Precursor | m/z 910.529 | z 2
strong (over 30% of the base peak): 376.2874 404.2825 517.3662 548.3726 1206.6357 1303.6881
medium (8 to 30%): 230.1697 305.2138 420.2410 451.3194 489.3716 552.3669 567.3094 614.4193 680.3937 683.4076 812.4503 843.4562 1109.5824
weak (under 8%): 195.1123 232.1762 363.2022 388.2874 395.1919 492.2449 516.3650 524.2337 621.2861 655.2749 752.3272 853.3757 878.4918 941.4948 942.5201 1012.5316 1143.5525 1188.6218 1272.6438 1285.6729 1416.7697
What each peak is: 195.1123 = int(PP), 305.2138 = cleaved tag, 363.2022 = int(PPPA), 376.2874 = a1, 395.1919 = int(PPAE), 404.2825 = b1, 451.3194 = y1, 489.3716 = a2, 492.2449 = int(PPPAE), 517.3662 = b2, 524.2337 = int(PPAEE), 552.3669 = y2, 614.4193 = b3, 621.2861 = int(PPPAEE), 655.2749 = int(PPAEEM), 683.4076 = y3, 812.4503 = y4, 941.4948 = y5, 1012.5316 = y6, 1109.5824 = y7, 1188.6218 = y8-H2O, 1206.6357 = y8, 1285.6729 = y9-H2O, 1303.6881 = y9, 1416.7697 = y10
Putative peptide: [+304.2071]-VLPPPAEEMTK[+304.2071]
Probability: 99%
Runners-up: none found
Elemental formula: C70[13C]14H140N14[15N]4O23S
Monoisotopic mass: 1819.0411 Da
Cleavages seen: 10 of 10
Observed mass: 1819.043 Da
Peptide ends: one end was not made by the enzyme
Order not fixed by the main ion series: none

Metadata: The biological material was derived from Mus musculus. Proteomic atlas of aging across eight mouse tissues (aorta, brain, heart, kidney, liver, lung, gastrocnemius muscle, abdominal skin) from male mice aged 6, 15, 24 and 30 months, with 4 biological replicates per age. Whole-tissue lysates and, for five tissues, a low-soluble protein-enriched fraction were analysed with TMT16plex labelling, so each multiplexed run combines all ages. The sample: strain: C57BL/6J; genotype: wild type; mixed in run: ages 6, 15, 24 and 30 months. Digestion of the proteins employed trypsin. Mass spectrometer: Orbitrap Fusion Lumos.